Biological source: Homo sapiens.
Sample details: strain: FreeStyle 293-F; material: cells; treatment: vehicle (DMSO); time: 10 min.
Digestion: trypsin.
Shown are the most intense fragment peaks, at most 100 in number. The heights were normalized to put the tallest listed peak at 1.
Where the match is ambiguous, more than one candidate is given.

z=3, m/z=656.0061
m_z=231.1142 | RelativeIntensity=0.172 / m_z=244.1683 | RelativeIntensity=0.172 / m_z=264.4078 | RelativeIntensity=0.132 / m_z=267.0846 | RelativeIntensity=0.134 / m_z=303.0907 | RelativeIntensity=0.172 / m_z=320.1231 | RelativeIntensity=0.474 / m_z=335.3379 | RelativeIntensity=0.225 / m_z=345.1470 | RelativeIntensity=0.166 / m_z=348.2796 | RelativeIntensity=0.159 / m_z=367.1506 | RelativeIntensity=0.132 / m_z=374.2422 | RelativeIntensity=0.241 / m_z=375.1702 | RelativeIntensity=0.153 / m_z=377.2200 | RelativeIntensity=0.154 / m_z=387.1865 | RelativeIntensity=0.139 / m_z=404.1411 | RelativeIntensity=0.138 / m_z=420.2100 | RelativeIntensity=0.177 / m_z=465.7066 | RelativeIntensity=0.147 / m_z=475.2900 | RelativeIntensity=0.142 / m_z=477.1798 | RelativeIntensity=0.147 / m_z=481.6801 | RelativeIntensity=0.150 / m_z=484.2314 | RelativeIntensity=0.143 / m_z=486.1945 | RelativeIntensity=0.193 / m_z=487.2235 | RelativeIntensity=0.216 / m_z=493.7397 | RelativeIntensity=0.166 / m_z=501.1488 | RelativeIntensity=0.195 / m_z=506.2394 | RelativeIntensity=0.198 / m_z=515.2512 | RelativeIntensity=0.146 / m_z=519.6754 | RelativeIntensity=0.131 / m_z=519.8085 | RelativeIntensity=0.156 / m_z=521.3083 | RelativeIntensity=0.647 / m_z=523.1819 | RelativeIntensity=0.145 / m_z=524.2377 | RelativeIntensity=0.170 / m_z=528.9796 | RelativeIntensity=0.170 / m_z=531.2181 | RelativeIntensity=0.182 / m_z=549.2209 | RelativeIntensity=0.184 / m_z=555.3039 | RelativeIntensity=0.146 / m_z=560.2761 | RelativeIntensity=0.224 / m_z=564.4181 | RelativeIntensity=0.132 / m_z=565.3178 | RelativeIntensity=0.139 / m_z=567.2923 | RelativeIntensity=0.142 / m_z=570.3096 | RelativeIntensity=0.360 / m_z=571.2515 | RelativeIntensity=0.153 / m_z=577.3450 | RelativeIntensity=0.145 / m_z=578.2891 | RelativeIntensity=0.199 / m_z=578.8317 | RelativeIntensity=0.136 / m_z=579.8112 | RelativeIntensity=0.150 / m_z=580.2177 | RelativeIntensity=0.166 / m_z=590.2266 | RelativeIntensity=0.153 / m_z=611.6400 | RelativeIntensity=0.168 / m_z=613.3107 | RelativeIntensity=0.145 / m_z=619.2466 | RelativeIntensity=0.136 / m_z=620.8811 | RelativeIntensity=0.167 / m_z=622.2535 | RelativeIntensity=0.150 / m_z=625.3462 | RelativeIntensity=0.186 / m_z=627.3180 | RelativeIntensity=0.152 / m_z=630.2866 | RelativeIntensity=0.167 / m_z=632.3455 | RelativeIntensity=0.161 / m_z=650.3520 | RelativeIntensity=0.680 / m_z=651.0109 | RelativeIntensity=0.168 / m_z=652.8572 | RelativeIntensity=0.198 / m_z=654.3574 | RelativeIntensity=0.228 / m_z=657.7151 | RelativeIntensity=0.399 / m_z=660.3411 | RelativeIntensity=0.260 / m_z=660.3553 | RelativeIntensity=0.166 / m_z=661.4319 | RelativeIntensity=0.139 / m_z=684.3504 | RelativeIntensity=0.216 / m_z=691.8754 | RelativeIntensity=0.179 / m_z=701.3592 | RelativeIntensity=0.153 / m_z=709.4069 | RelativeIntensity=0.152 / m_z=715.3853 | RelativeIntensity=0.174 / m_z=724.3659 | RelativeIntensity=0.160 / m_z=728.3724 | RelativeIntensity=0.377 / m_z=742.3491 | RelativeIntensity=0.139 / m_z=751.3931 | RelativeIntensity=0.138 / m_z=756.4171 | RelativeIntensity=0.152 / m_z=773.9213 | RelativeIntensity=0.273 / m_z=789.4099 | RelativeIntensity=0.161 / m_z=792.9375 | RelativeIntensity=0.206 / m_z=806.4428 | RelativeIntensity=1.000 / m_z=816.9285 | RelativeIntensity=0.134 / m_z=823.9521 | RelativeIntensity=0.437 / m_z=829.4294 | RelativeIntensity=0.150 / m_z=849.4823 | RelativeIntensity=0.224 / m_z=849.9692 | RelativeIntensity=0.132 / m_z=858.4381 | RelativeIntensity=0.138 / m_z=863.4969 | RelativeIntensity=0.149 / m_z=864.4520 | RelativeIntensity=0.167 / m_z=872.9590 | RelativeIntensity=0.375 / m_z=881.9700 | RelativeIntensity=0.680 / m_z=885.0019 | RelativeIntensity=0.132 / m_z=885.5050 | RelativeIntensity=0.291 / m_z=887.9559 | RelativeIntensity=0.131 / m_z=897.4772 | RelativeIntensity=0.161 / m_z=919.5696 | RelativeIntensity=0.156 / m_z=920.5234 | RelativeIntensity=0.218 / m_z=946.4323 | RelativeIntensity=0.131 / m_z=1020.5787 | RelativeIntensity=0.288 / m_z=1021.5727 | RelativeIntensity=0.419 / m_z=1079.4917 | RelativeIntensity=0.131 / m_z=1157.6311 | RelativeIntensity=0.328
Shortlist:
  (cam)-FDTQLFHTIGVEFLNK (fair)
Precursor neutral mass: 1964.996 Da
Assignments: 320.1231: b2, 374.2422: y3, 515.2512: b8-H2O 2+, 521.3083: y4, 531.2181: b4-H2O, 549.2209: b4, 570.3096: y10-H2O 2+, 632.3455: y5-H2O, 650.3520: y5, 652.8572: y11 2+, 709.4069: y12 2+, 789.4099: y7-NH3, 806.4428: y7, 823.9521: y14 2+, 872.9590: y15-NH3 2+, 946.4323: b7, 1020.5787: y9, 1157.6311: y10